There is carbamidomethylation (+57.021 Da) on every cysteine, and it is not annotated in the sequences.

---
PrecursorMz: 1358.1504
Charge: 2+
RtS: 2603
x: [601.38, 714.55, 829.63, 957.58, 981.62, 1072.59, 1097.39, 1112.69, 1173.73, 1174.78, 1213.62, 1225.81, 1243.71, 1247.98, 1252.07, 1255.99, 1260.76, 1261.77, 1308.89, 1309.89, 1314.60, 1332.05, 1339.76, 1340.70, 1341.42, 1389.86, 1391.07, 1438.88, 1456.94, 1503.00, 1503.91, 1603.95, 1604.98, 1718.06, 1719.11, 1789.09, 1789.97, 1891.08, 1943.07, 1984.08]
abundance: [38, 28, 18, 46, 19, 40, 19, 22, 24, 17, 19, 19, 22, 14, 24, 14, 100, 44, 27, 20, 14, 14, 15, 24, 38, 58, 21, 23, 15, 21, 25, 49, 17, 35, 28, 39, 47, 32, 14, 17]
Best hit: VNQQLDQTANTLESTDQDIANQIR
Probability: 99%
Not ruled out: none
Mods: none
Precursor error: -9.0 ppm
Bond coverage: 13 of 23
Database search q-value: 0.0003
Protein match: Protein YukE (yukE, C0SP85)
Position in protein: 73-96
Neutral mass: 2714.286 Da
Residues whose order the peaks leave open: V1-N2, Q3-T8, A20-R24
Fragment matches:
- 601.38: y5
- 714.55: y6 +I
- 829.63: y7 +D
- 957.58: y8 +Q
- 1072.59: y9 +D
- 1173.73: y10 +T
- 1260.76: y11 +S
- 1389.86: y12 +E
- 1503.00: y13 +L
- 1603.95: y14 +T
- 1718.06: y15 +N
- 1789.09: y16 +A
- 1252.07: y22(2+)
- 1112.69: b10
- 1213.62: b11 +T
- 1243.71: y11-17
- 981.62: b9-17
- 1438.88: b13-17
- 1984.08: b18-18
- 1308.89: b12-18 or y23(2+)
- 1174.78: y10 iso1
- 1261.77: y11 iso1
- 1503.91: y13 iso1
- 1604.98: y14 iso1
- 1719.11: y15 iso1
- 1789.97: y16 iso1

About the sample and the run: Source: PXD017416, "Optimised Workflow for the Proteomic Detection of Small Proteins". Sample: Bacillus subtilis subsp. subtilis str. 168. Cells sonicated; optional small-protein enrichment on 8.5 nm pore styrene-divinylbenzene resin; TCEP/iodoacetamide; digestion with trypsin, Lys-C or Arg-C (RapiGest in main experiment); C18 tips; nanoLC C18 20 cm; top20 CID on Orbitrap Elite or top10 HCD on Q Exactive. Conditions of this sample: strain: 168 trp+; material: cells (intracellular proteins); extract: Arg-C digest; method: LTQ Orbitrap Elite, CID. Protein digestion was performed with trypsin. Fragment ions were generated by CID. Fragments were measured at unit resolution, so match them within 0.5 m/z.